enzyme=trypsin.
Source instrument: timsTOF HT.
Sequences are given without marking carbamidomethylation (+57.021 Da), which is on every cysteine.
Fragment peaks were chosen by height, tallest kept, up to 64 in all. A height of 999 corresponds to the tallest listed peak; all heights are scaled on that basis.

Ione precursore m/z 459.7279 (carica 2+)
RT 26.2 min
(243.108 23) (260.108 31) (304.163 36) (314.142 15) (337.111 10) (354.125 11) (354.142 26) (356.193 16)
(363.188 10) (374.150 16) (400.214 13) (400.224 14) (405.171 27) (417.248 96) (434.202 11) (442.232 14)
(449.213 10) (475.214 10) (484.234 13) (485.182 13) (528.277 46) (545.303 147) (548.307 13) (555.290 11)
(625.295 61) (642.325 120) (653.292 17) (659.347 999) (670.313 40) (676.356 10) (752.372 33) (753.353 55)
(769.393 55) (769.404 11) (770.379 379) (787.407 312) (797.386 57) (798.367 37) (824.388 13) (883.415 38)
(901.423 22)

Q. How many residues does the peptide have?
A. 7 residues long.

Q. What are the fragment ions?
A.
ion	m/z
y2	304.163
y3	417.248
y4	545.303
y5	659.347
y6	787.407
b2	260.108
b3	374.150
y4-NH3	528.277
y5-NH3	642.325
y6-H2O	769.393
y6-NH3	770.379
b4-NH3	485.182
QN internal	243.108
NQL internal	356.193

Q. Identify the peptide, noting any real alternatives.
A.
1. MQNQLER (99%)

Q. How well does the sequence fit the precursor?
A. Taking 459.7267 as the calculated m/z, the error equals +2.6 ppm.